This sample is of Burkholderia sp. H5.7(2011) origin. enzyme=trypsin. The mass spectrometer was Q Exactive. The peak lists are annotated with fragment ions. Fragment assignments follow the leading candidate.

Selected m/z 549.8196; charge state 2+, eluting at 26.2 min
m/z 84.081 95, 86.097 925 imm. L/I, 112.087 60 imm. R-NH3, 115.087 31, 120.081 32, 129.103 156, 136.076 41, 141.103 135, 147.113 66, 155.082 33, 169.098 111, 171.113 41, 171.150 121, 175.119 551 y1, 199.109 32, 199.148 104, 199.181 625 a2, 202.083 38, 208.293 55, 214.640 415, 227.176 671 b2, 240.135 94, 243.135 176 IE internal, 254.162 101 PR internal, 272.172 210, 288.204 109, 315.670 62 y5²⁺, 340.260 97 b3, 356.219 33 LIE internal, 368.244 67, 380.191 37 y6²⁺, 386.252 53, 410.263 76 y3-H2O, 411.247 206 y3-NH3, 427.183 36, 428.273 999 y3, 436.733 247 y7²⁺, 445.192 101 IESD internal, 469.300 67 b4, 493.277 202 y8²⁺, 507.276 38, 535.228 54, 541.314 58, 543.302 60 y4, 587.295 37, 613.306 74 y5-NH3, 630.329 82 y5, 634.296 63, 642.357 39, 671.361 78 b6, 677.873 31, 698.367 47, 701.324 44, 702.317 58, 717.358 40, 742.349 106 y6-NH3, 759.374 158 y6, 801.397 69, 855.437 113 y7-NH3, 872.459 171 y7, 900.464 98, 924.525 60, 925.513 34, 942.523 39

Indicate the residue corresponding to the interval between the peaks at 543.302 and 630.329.
It works out to 87.027, which fits serine (S) (residue mass 87.032).

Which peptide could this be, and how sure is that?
{"LLIESDPRR": "near certain"}

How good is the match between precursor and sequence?
The error is +4.9 ppm, given a calculated m/z of 549.8169.